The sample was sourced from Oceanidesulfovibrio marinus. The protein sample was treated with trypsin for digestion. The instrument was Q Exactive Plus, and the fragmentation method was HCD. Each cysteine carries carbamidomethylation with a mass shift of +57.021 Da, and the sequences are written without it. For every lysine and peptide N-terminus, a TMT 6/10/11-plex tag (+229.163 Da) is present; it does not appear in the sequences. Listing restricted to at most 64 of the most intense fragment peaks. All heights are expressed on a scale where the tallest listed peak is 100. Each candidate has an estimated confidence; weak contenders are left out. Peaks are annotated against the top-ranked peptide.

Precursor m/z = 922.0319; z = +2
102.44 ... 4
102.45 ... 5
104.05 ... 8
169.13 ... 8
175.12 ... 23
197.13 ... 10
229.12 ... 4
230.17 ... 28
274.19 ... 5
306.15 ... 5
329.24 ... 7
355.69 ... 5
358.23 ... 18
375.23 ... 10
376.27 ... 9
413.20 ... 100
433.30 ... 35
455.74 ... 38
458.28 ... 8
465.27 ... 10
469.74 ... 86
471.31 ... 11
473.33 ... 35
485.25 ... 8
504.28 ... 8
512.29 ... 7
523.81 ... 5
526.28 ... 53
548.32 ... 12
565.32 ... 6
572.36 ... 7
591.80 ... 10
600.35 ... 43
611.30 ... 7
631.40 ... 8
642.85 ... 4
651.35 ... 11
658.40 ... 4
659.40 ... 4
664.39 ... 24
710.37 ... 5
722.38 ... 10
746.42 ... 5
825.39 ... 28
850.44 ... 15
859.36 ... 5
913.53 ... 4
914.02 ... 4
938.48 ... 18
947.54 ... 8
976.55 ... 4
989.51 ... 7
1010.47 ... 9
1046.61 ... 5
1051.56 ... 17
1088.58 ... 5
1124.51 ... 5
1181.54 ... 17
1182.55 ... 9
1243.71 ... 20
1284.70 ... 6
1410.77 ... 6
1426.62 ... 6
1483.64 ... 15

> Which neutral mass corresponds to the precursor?
Using (m/z − 1.00728) × 2, the mass is 1842.049 Da.

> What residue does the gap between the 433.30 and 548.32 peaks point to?
The peaks are 115.02 apart, matching asparagine (N) with deamidation with residue mass 115.03.

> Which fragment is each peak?
376.27 is y(1) | 433.30 is y(2) | 548.32 is y(3) | 976.55 is y(7) | 1243.71 is y(10) | 358.23 is b(1) | 471.31 is b(2) | 600.35 is b(3) | 1410.77 is b(11) | 565.32 is y(9)-NH3++ | 572.36 is a(3) | 230.17 is cleaved tag

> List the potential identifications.
1. QLEPGLSIIDN[Deamidated]GK	high, 99%

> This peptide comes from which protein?
DUF91 domain-containing protein (DQK91_15090, A0A6P1ZDR4), residues 81 to 93.